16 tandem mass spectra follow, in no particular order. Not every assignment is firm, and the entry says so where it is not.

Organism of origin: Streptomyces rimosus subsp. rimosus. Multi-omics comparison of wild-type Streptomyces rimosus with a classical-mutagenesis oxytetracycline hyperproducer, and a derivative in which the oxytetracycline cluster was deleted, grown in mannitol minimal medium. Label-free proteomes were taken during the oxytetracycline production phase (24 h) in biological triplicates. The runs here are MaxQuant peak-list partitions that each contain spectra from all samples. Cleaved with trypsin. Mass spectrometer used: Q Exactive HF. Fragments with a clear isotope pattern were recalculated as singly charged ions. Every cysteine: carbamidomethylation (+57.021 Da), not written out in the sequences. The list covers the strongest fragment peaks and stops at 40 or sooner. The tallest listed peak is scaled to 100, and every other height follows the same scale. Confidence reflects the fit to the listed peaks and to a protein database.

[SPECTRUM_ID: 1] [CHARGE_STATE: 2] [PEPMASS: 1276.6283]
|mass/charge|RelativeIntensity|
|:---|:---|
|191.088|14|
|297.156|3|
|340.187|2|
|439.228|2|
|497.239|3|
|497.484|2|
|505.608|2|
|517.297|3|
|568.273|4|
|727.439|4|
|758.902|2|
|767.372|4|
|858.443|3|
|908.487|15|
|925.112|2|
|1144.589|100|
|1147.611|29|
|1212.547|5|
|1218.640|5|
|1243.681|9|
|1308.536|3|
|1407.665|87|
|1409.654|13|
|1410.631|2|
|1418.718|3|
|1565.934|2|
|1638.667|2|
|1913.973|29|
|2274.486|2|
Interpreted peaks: none
Sequence: no confident match
Neutral mass: 2551.242 Da

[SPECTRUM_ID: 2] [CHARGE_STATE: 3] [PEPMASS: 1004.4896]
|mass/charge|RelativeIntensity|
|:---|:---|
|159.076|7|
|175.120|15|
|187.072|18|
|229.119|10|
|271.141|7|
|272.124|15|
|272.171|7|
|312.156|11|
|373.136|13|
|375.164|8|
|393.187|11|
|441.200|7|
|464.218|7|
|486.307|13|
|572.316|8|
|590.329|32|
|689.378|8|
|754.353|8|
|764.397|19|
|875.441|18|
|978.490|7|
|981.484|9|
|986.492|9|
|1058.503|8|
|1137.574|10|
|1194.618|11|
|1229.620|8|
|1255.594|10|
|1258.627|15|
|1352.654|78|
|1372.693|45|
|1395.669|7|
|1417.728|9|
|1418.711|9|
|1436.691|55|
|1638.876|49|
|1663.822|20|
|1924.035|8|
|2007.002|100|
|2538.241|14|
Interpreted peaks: y(1) (175.120) | y(2) (272.171) | y(4) (486.307) | y(6) (764.397) | y(8) (978.490) | y(11) (1255.594) | y(12) (1352.654) | y(15) (1663.822) | y(24) (2538.241) | b(2) (187.072) | b(4) (373.136) | a(2) (159.076) | internal DVP (312.156) | internal PGGY (375.164)
Sequence: GEADVPVQAGHVGEPTLPGGYVDYDLTPR with an M+2 precursor
Confidence: leaning, 80%
Not ruled out: GEADVPVQ(+0.98)AGHVGEPTLPGGYVDYDLTPR with an M+1 precursor - doubtful, 5%
The 1 Da shift has two readings: isotope or deamidation.
Neutral mass: 3010.447 Da (M+2 peak)

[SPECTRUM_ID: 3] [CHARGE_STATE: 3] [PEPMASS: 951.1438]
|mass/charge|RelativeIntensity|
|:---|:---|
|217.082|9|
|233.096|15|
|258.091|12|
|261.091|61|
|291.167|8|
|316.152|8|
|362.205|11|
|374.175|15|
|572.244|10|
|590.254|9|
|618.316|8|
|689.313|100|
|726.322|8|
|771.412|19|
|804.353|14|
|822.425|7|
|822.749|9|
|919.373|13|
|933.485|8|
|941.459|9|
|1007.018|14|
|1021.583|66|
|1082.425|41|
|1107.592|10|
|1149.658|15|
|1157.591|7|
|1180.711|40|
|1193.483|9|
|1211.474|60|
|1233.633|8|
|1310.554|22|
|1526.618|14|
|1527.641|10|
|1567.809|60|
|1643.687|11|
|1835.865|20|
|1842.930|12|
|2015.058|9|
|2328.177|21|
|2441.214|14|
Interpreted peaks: y(9) (1021.583) | y(10) (1149.658) | y(14) 2+ (771.412) | y(17) (1842.930) | y(19) 2+ (1007.018) | y(22) (2328.177) | b(6) (726.322)
Sequence: VWTHDSIGLGEDGPTHQPVEHLSALR
Confidence: fairly confident, 90%
Not ruled out: none in contention
PTMs: none; Formula: C125H191N37O40; Calculated monoisotopic mass: 2850.4049 Da; Neutral mass: 2850.410 Da; Peptide ends: one end was not made by the enzyme

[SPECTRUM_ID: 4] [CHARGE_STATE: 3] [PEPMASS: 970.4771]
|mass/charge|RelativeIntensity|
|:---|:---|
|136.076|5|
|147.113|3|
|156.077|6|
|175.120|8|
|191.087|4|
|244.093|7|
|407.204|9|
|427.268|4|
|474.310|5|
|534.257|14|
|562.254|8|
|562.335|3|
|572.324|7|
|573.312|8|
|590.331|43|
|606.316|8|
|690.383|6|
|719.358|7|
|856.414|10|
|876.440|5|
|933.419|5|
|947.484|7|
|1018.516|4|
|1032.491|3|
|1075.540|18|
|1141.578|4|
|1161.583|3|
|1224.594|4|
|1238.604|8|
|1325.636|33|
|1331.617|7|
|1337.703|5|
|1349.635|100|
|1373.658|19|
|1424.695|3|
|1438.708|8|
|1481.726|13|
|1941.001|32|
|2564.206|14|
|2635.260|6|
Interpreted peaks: y(1) (175.120) | y(11) (1141.578) | y(13) (1337.703) | b(11) (1224.594) | b(13) (1438.708)
Sequence: AKPLMRPEDADVDMPVGDHMALALTGR with an M+3 precursor
Confidence: tentative, 60%
Not ruled out: none in contention
Neutral mass: 2908.409 Da (M+3 peak)

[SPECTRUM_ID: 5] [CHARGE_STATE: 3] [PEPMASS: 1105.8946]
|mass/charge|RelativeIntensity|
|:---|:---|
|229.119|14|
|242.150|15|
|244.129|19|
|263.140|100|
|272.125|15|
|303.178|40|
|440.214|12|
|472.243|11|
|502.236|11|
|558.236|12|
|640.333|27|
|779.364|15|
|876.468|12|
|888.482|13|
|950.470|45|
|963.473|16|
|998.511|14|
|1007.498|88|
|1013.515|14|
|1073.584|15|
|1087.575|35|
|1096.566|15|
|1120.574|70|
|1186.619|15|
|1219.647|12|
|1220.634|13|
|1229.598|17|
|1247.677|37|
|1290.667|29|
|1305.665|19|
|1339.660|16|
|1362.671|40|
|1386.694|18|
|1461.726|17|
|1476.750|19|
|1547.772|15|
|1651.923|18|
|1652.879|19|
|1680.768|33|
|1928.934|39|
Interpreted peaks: y(2) (303.178) | y(8) (950.470) | y(9) (1007.498) | y(10) (1120.574) | y(11) (1219.647) | y(12) (1290.667) | y(14) (1547.772) | y(22) 2+ (1186.619) | b(3) (272.125) | b(13) (1386.694) | a(3) (244.129)
Sequence: AEAWASVVESDKLPNAVQEAVIGGFVQTDQR with an M+1 precursor
Confidence: fairly confident, 90%
Not ruled out: none in contention
PTMs: none; Formula: C145H228N40O49; Calculated monoisotopic mass: 3313.6579 Da; Neutral mass: 3314.662 Da (M+1 peak)

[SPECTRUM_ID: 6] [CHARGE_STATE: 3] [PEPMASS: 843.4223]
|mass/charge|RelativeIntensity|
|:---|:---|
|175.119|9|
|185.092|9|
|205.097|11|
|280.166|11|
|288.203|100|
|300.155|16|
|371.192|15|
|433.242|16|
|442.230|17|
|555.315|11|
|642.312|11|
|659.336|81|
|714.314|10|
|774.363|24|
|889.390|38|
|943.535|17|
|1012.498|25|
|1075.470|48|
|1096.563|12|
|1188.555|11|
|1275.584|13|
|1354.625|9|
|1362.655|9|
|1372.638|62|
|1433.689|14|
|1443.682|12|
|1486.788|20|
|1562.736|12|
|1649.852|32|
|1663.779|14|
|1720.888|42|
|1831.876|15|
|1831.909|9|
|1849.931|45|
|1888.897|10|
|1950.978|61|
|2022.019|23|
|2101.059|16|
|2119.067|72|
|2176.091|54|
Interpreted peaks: y(1) (175.119) | y(2) (288.203) | y(8) (943.535) | y(13) (1486.788) | y(14) (1649.852) | y(15) (1720.888) | y(16) (1849.931) | y(17) (1950.978) | y(18) (2022.019) | y(19) (2119.067) | y(20) (2176.091) | b(2) (205.097) | y(16)-H2O (1831.909) | y(19)-H2O (2101.059)
Sequence: FGFGPATEAYSVEIDSSRPLDLR with an M+1 precursor
Confidence: confident, 99%
Not ruled out: none in contention
PTMs: none; Formula: C113H171N29O37; Calculated monoisotopic mass: 2526.2391 Da; Neutral mass: 2527.245 Da (M+1 peak)

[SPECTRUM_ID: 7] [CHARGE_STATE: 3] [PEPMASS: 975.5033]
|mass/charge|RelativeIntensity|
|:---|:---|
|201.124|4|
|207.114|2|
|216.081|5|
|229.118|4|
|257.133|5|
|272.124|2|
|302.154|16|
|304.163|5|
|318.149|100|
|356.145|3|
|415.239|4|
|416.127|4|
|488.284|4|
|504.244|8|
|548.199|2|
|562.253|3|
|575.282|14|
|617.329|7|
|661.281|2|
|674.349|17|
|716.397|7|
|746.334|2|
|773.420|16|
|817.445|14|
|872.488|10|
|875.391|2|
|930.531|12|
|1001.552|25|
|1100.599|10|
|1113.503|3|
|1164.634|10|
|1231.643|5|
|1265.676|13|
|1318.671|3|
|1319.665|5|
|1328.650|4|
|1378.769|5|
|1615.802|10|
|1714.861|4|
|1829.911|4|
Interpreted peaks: y(4) (488.284) | y(5) (617.329) | y(6) (716.397) | y(7) (817.445) | y(8) (930.531) | y(10) (1164.634) | y(11) (1265.676) | y(12) (1378.769) | b(3) (302.154) | b(4) (415.239) | internal PEE (356.145)
Sequence: GLMIPEEYGGLGESLLTYALTVEEIAR
Confidence: fairly confident, 90%
Not ruled out: none in contention
PTMs: none; Formula: C131H210N30O43S; Calculated monoisotopic mass: 2923.4889 Da; Neutral mass: 2923.488 Da; Peptide ends: one end was not made by the enzyme

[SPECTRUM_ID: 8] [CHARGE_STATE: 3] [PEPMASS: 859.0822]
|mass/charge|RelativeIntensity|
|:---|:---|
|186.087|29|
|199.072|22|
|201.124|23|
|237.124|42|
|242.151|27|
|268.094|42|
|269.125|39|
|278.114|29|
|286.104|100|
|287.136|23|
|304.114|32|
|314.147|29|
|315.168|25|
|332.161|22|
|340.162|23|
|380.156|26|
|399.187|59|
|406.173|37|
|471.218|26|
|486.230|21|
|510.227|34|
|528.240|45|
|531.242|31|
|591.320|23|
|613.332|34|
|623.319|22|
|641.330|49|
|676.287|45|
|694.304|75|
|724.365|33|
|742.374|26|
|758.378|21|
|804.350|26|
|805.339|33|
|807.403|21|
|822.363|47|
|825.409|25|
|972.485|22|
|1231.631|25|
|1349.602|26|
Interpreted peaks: y(2) (237.124) | b(3) (304.114) | b(5) (531.242) | b(6) (694.304) | b(7) (822.363) | b(14) (1349.602) | b(2)-H2O (199.072) | b(3)-H2O (286.104) | b(4)-H2O (399.187) | b(7)-H2O (804.350) | b(7)-NH3 (805.339) | internal QG (186.087) | internal SI (201.124) | internal LQ (242.151) | internal GQT-H2O (269.125) | internal NY (278.114) | internal GQT (287.136) | internal QGQ (314.147) | internal SIN (315.168) | internal NYQ (406.173) | internal PTGSGA (471.218)
Sequence: DTSINYQPTGSGAGITTFLQGQTAF
Confidence: fairly confident, 90%
Not ruled out: none in contention
PTMs: none; Formula: C113H171N29O40; Calculated monoisotopic mass: 2574.2238 Da; Neutral mass: 2574.225 Da; Peptide ends: one end was not made by the enzyme

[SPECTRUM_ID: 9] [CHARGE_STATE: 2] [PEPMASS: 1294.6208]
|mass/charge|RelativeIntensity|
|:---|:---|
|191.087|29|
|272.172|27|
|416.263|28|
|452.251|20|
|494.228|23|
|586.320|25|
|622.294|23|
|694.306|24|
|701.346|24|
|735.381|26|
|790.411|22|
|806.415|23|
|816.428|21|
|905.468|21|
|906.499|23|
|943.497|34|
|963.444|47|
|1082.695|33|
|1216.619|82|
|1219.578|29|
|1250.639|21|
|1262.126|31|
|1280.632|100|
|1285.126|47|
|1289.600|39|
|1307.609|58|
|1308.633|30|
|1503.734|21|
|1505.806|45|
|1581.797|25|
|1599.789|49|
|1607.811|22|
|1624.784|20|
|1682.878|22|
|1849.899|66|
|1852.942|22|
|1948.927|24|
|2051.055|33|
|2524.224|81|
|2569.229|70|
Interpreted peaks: y(4) (494.228) | y(6) (694.306) | y(12) (1280.632) | y(16) (1624.784) | b(6) (586.320) | b(7) (701.346) | b(9) (963.444) | b(13) (1307.609) | b(15) (1503.734) | y(12)-CH4SO (1216.619) | b(13)-H2O (1289.600)
Sequence: KAGTEVDFDGTSVPVFGSVAEAM(+15.99)EK with an M+1 precursor
Confidence: fairly confident, 90%
Not ruled out: none in contention
PTMs: oxidation on M23; Formula: C112H175N27O41S; Calculated monoisotopic mass: 2586.2159 Da; Neutral mass: 2587.227 Da (M+1 peak)

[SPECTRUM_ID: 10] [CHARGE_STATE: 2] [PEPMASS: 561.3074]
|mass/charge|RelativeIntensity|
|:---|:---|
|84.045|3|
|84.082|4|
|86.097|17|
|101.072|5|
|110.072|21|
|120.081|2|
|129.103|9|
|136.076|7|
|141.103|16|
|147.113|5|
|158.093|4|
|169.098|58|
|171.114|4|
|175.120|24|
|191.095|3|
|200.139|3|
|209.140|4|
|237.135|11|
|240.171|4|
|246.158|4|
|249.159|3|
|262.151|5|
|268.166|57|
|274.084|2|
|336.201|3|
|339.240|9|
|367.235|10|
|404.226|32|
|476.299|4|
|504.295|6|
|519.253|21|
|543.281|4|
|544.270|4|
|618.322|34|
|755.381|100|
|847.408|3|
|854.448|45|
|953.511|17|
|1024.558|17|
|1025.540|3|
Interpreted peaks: y(1) (175.120) | y(2) (246.158) | y(4) (404.226) | y(5) (519.253) | y(6) (618.322) | y(7) (755.381) | y(8) (854.448) | y(9) (953.511) | y(10) (1024.558) | b(2) (169.098) | b(3) (268.166) | b(4) (367.235) | b(5) (504.295) | y(1)-NH3 (158.093) | a(2) (141.103) | a(3) (240.171) | a(4) (339.240) | a(5) (476.299) | internal AV (171.114) | internal VH-CO (209.140) | internal VH (237.135) | internal VVH (336.201) | immonium H (110.072)
Sequence: PAVVHVDGTAR
Confidence: confident, 99%
Not ruled out: none in contention
PTMs: none; Formula: C48H80N16O15; Calculated monoisotopic mass: 1120.5989 Da; Neutral mass: 1120.600 Da; Peptide ends: one end was not made by the enzyme

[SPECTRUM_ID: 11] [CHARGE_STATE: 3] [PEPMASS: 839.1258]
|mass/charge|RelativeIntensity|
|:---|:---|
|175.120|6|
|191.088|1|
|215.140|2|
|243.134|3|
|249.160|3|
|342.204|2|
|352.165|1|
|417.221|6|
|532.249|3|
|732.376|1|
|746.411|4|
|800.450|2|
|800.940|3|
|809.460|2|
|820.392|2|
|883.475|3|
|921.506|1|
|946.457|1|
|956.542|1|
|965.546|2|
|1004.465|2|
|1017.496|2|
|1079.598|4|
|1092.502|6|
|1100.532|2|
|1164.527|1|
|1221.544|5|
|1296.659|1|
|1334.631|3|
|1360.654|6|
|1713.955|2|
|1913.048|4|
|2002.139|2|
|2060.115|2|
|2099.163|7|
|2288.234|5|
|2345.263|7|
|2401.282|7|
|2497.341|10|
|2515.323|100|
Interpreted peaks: y(1) (175.120) | y(3) (417.221) | y(4) (532.249) | y(14) 2+ (809.460) | y(17) 2+ (965.546) | y(20) (2288.234) | y(21) (2345.263) | b(20) (2099.163) | y(14)-NH3 2+ (800.940) | y(15)-NH3 (1713.955) | y(16)-NH3 2+ (921.506) | y(17)-NH3 (1913.048) | y(18)-NH3 (2060.115)
Sequence: LGGPNFAQIPVNRPVAPVRN(+0.98)NQR
Confidence: fairly confident, 85%
Not ruled out: none in contention
PTMs: deamidation on N20; Formula: C110H179N37O31; Calculated monoisotopic mass: 2514.3568 Da; Neutral mass: 2514.356 Da

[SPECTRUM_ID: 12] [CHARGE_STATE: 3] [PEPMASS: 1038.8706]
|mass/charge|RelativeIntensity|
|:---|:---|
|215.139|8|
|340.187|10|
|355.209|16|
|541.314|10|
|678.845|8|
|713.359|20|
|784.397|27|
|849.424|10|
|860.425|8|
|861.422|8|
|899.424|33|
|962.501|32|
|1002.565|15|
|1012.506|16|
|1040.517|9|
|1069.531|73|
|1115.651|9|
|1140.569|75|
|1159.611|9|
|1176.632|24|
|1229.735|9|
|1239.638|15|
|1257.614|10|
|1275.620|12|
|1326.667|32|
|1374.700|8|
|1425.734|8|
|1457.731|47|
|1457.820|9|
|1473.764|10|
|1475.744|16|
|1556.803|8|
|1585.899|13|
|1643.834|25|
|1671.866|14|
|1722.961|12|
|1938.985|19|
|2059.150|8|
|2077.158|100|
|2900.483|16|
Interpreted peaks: y(10) (1159.611) | y(24) 2+ (1239.638) | b(24) 2+ (1069.531) | y(18)-H2O (1938.985)
Sequence: PAAPTVPAAPGPQAAEARAMPGAGRVAWTWR with an M+3 precursor
Confidence: doubtful, 25%
Not ruled out: none in contention
Neutral mass: 3113.590 Da (M+3 peak)

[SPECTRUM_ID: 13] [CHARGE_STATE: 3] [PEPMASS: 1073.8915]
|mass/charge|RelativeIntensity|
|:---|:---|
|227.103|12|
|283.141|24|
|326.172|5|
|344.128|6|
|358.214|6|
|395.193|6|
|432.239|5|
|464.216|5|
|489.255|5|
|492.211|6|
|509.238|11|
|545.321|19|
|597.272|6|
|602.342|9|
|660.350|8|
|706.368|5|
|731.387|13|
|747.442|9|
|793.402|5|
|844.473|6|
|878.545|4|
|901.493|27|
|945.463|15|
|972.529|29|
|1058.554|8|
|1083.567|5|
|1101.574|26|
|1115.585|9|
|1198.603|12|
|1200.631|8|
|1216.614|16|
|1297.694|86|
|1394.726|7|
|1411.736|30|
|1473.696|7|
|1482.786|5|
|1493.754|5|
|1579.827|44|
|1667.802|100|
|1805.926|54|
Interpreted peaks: y(3) (432.239) | y(4) (545.321) | y(5) (660.350) | y(6) (731.387) | y(7) (844.473) | y(8) (901.493) | y(9) (972.529) | y(10) (1101.574) | y(11) (1200.631) | y(12) (1297.694) | y(13) (1411.736) | y(13) 2+ (706.368) | y(14) (1482.786) | y(15) (1579.827) | y(17) (1805.926) | b(5) (602.342) | b(8) (945.463) | b(9) (1058.554) | b(11) (1216.614) | y(10)-H2O (1083.567) | b(11)-H2O (1198.603) | b(13)-H2O (1394.726) | internal PE (227.103) | internal PAN (283.141) | internal VPE (326.172) | internal PMD (344.128) | internal PLF (358.214) | internal PEPA (395.193) | internal PLFM (489.255) | internal PEPAN (509.238)
Sequence: LPLFMPMDLGTPVPEPANPVEAGLADLWAR with an M+2 precursor
Confidence: confident, 99%
Not ruled out: none in contention
PTMs: none; Formula: C148H229N35O41S2; Calculated monoisotopic mass: 3216.6352 Da; Neutral mass: 3218.653 Da (M+2 peak)

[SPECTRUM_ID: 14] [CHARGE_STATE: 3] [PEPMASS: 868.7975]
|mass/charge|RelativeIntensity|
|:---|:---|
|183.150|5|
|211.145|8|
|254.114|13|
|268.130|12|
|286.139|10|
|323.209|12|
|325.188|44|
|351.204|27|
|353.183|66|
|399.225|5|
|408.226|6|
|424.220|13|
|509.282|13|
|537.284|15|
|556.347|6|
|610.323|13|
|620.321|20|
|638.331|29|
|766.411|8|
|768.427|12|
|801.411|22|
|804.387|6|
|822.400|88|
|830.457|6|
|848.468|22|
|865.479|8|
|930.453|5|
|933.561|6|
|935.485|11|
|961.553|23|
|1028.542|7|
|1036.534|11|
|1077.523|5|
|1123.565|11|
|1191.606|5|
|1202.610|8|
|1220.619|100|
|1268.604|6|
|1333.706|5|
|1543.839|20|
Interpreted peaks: y(3) (351.204) | y(4) (408.226) | y(6) (610.323) | y(8) (822.400) | y(9) (935.485) | y(10) (1036.534) | y(11) (1123.565) | y(12) (1220.619) | y(13) (1333.706) | y(15) (1543.839) | b(3) (254.114) | b(4) (353.183) | b(5) (424.220) | y(8)-H2O (804.387) | y(12)-H2O (1202.610) | a(4) (325.188) | internal PL-CO (183.150) | internal PL (211.145) | internal PST-H2O (268.130) | internal PST (286.139) | internal IPST (399.225) | internal PGPVW (537.284) | internal PGPVWT (638.331)
Sequence: VN(-17.03)GVAPGPVWTPLIPSTLPDTTGFGK
Confidence: leaning, 70%
Not ruled out: none in contention
Neutral mass: 2603.371 Da

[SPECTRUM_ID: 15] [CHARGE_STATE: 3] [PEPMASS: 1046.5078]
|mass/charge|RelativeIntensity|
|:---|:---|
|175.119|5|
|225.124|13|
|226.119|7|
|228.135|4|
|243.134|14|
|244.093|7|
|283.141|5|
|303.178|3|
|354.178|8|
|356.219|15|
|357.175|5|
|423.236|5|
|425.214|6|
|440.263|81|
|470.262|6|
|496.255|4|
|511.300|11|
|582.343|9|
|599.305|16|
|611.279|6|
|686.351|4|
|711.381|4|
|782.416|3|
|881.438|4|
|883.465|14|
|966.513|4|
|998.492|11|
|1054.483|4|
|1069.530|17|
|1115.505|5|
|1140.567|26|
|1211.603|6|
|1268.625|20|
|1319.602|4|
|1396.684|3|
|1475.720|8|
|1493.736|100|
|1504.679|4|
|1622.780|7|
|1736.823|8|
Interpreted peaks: y(1) (175.119) | y(2) (303.178) | y(15) (1622.780)
Sequence: LPHDGSIVDEHGSVAVGGNADQISSYLDQR with an M+1 precursor
Confidence: tentative, 50%
Not ruled out: VMEVRM(+15.99)GWHVTEFRTELPAAGDAESFR - doubtful, 5%
More than one sequence is compatible with the scan.
Neutral mass: 3136.502 Da (M+1 peak)

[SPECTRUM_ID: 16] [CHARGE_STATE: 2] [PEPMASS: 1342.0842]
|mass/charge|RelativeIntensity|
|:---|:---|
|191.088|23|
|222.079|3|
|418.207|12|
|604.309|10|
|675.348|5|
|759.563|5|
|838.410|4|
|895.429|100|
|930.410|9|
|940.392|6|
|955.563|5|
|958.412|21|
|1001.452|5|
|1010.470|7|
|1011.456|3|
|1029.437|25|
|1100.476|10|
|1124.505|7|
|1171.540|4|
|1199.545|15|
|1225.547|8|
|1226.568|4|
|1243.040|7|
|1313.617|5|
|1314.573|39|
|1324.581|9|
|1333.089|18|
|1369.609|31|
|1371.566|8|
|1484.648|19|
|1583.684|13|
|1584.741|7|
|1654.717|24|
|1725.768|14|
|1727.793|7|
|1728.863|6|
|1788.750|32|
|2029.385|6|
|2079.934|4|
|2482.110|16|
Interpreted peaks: y(4) (418.207) | y(6) (604.309) | y(7) (675.348) | y(8) (838.410) | y(9) (895.429) | y(10) (1010.470) | y(12) (1124.505) | y(13) (1225.547) | y(15) (1369.609) | y(16) (1484.648) | y(17) (1583.684) | y(18) (1654.717) | y(19) (1725.768) | b(11) (958.412) | b(12) (1029.437) | b(13) (1100.476) | b(14) (1199.545) | b(15) (1314.573) | b(16) (1371.566) | b(21) (1788.750) | b(11)-H2O (940.392) | a(11) (930.410) | a(12) (1001.452) | prec-H2O 2+ (1333.089)
Sequence: AEGGFGSTGGHAAVDGSTGGN(+0.98)GYASVGADR
Confidence: fairly confident, 90%
Not ruled out: none in contention
PTMs: deamidation on N21; Formula: C109H163N35O45; Calculated monoisotopic mass: 2682.1542 Da; Neutral mass: 2682.154 Da